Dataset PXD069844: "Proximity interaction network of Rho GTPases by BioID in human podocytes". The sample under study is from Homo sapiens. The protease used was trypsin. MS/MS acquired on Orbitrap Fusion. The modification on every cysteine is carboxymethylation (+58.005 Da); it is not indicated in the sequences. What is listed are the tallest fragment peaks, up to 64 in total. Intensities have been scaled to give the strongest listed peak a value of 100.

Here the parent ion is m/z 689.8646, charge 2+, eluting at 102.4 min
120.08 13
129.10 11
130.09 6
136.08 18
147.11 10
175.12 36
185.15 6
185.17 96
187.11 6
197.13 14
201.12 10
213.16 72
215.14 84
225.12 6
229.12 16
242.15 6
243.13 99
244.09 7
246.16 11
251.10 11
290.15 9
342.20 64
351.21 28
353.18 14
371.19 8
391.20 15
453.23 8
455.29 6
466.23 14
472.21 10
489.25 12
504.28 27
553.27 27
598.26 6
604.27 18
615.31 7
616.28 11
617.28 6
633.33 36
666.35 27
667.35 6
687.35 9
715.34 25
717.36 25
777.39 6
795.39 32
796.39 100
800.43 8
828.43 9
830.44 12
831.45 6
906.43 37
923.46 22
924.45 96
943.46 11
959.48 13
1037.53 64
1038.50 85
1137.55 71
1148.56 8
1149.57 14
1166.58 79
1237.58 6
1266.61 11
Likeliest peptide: LVEIQYELTDR
How sure: near certain, 99%
Formula: C61H99N15O21 | Calculated mass: 1377.7140 Da | Precursor mass error: +0.5 ppm | Bond coverage: 9 of 10 | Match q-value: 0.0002 | Residues whose order the peaks leave open: L1-V2
Peak labels:
* 136.08 = immonium Y
* 175.12 = y1
* 185.17 = a2
* 197.13 = int(LT-H2O)
* 201.12 = int(VE-CO)
* 213.16 = b2
* 215.14 = int(LT)
* 225.12 = int(EI-H2O)
* 229.12 = int(VE)
* 242.15 = int(IQ)
* 243.13 = int(EI)
* 290.15 = y2
* 342.20 = b3
* 353.18 = int(EIQ-H2O)
* 371.19 = int(EIQ)
* 391.20 = y3
* 455.29 = b4
* 504.28 = y4
* 615.31 = y5-H2O
* 633.33 = y5
* 796.39 = y6
* 906.43 = y7-H2O
* 924.45 = y7
* 1037.53 = y8
* 1148.56 = y9-H2O
* 1166.58 = y9
Probably co-isolated: RAEDGSVIDYELIDQDAR/3 at m/z 689.00, with y2 246.16, y4 489.25, y5 604.27, b7 715.34, y6 717.36, b8 828.43, b9 943.46, y8 959.48, y10 1237.58